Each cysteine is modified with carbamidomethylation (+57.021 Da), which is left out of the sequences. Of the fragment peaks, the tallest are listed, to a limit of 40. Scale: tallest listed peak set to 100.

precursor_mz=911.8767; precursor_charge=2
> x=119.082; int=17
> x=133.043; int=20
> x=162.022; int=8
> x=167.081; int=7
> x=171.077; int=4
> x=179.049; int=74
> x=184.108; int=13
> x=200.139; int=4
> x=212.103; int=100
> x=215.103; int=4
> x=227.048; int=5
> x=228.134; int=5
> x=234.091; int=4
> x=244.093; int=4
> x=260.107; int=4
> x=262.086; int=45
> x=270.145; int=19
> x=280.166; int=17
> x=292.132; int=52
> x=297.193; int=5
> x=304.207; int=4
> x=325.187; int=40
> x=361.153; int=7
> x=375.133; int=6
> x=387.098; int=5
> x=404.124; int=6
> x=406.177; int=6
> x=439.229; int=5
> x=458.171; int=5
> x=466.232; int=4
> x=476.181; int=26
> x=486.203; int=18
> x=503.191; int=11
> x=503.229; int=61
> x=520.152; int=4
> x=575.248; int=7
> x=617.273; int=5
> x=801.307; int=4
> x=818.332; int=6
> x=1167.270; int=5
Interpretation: TCVDVNECDLNPNIC, probability 99%
Intensity explained: 84%; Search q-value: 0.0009; Source protein: Fibrillin-1 (FBN1, P35555); Measured neutral mass: 1821.739 Da; Termini: one end was not made by the enzyme
Peak assignments: immonium C(cam) (133.04) | y(1) (179.05) | internal NP-CO (184.11) | internal LN-CO (200.14) | internal NP (212.10) | internal VD (215.10) | internal LN (228.13) | a(2) (234.09) | internal NE (244.09) | internal CV (260.11) | b(2) (262.09) | y(2) (292.13) | internal LNP (325.19) | b(3) (361.15) | internal CVD (375.13) | internal NEC (404.12) | y(3) (406.18) | internal LNPN (439.23) | b(4)-H2O (458.17) | b(4) (476.18) | y(4)-NH3 (486.20) | internal VNEC (503.19) | y(4) (503.23) | b(5) (575.25) | y(5) (617.27) | b(7)-NH3 (801.31) | b(7) (818.33)

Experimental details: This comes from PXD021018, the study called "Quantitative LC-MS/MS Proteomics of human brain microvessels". The sample was sourced from Homo sapiens. Sample conditions: material: brain microvessels; extract: tryptic peptides (FASP). Proteins were digested with trypsin. Note that the data were acquired on Q Exactive HF with HCD fragmentation.